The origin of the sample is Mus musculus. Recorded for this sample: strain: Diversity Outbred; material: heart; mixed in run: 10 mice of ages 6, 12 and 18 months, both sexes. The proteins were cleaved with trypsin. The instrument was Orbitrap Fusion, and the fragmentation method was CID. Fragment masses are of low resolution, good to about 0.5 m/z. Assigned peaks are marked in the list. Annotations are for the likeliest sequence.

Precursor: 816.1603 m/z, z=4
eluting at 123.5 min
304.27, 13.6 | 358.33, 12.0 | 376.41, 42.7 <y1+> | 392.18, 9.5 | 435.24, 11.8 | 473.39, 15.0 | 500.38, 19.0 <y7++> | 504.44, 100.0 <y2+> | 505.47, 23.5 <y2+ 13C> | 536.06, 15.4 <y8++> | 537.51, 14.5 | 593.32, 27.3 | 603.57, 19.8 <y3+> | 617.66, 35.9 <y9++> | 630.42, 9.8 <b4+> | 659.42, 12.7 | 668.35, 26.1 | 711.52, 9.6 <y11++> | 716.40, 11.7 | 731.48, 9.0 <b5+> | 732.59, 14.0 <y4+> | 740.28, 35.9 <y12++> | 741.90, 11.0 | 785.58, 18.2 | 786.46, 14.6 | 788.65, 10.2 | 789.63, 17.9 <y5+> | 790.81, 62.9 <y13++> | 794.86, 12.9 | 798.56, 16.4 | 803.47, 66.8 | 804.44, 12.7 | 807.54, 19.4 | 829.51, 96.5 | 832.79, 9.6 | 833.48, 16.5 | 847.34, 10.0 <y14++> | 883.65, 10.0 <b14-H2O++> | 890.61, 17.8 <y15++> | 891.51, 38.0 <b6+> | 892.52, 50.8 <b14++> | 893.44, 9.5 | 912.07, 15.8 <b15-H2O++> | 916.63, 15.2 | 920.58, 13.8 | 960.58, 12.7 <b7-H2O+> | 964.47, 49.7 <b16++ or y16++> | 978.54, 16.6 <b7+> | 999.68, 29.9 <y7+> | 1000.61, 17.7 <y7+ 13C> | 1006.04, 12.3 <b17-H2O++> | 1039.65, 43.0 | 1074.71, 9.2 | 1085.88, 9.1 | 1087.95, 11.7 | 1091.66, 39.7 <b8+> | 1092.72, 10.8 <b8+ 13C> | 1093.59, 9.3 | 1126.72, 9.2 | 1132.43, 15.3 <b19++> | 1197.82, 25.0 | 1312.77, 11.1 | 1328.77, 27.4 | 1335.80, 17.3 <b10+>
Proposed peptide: (tmt)-VEGDTC(cam)SLN(deam)EFSITGSTYAPIGEVQK(tmt) (90%)
Chemical formula: C136[13C]8H227N31[15N]2O50S
Theoretical neutral mass: 3260.6164 Da
Precursor mass error: -1.3 ppm
Explained intensity: 54%
Bonds covered: 19 of 25
Residues whose order the peaks leave open: V1-D4, N9-E10, S16-T17, P20-I21